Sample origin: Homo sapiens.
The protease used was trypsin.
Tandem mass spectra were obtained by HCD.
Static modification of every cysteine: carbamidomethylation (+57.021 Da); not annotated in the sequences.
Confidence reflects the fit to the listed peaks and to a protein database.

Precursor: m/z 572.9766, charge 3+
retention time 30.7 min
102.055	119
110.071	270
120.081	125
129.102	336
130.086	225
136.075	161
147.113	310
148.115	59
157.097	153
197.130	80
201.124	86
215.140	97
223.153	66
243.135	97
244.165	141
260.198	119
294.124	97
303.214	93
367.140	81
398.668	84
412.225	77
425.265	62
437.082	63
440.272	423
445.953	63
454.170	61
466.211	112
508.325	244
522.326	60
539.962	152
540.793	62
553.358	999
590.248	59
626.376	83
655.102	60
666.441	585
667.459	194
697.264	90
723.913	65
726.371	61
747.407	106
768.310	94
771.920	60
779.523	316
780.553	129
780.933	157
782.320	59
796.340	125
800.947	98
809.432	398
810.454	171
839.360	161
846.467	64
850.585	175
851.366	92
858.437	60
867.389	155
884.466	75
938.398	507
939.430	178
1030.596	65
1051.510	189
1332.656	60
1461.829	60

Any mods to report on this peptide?
Yes, it bears deamidation on N3.

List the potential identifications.
VGN(deam)GHSNEAALILHRK
Confidence in the match: 95%
Next best: none

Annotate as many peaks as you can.
147.113 is y1+, 303.214 is y2+, 440.272 is y3+, 553.358 is y4+, 666.441 is y5+, 779.523 is y6+, 809.432 is y15++, 157.097 is b2+, 466.211 is b5+, 398.668 is b8++, 938.398 is b10+, 130.086 is y1-NH3+, 771.920 is y14-H2O++, 129.102 is a2+, 102.055 is immonium E, 110.071 is immonium H, 148.115 is y1+ isotope